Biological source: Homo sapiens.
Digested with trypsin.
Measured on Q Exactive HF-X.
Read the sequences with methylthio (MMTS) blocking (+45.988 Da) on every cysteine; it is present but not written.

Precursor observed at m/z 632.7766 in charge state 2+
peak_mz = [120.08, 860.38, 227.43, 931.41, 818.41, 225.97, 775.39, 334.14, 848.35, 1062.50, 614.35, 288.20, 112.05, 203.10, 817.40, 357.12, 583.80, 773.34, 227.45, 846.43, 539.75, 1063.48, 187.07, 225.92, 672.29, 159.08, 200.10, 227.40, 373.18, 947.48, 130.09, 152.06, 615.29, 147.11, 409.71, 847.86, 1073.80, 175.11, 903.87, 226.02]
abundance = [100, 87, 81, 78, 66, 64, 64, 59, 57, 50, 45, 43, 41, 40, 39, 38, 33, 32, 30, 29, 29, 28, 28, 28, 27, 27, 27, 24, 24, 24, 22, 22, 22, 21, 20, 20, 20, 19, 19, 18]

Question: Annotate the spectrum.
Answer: 147.11 y(1); 672.29 y(6); 773.34 y(7); 860.38 y(8); 931.41 y(9); 539.75 y(10) 2+; 187.07 b(2); 334.14 b(3); 130.09 y(1)-NH3; 848.35 b(9)-H2O; 159.08 a(2); 120.08 immonium F

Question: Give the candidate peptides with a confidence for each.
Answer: DAFASTSEGHDK, probability 99%

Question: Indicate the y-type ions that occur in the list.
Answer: y1, y6, y7, y8, y9 and y10.

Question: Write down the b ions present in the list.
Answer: b2 and b3.